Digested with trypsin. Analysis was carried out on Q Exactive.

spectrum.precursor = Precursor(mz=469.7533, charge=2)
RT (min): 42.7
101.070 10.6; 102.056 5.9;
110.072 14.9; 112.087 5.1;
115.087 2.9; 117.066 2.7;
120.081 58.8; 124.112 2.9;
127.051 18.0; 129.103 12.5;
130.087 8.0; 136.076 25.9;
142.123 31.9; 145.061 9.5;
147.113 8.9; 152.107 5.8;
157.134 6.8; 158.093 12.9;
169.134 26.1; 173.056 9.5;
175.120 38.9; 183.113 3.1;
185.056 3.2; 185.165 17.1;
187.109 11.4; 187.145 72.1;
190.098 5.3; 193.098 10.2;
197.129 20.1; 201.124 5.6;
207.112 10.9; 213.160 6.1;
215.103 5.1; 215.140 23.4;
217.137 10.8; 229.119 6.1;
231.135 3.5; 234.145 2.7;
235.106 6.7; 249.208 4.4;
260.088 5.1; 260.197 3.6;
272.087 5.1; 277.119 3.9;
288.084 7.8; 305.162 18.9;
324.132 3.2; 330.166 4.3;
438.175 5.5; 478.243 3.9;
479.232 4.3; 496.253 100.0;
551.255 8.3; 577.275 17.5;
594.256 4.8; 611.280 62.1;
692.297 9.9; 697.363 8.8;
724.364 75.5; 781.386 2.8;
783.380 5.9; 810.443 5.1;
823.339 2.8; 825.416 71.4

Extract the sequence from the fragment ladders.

A precursor at m/z 469.7533 with charge 2+ means a neutral mass of 937.492 Da.

Starting from water plus a proton (19.018), the y series reads from the C-terminus:
y1 175.120: +156.102 = R
y 496.253: +321.133 = an open gap
y 611.280: +115.027 = D
y 724.364: +113.084 = L/I
y 825.416: +101.052 = T
Gap from the last y ion to MH+: 113.08 = L/I

That gives LTLD<321.133>R; these steps do not settle the rest. Leu and Ile weigh the same, so both are written L.

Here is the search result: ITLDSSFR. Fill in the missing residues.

321.133 = SSF (calculated 321.132)
Whole peptide: calculated 937.487 Da, measured 937.492.

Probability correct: 99%
Peak assignments:
112.09 → imm(R-NH3)
120.08 → imm(F)
158.09 → y(1)-NH3
175.12 → y(1)
187.15 → a(2)
197.13 → b(2)-H2O
201.12 → internal LD-CO
215.14 → b(2)
229.12 → internal LD
305.16 → y(2)-NH3
330.17 → internal TLD
478.24 → y(4)-H2O
479.23 → y(4)-NH3
496.25 → y(4)
594.26 → y(5)-NH3
611.28 → y(5)
724.36 → y(6)
825.42 → y(7)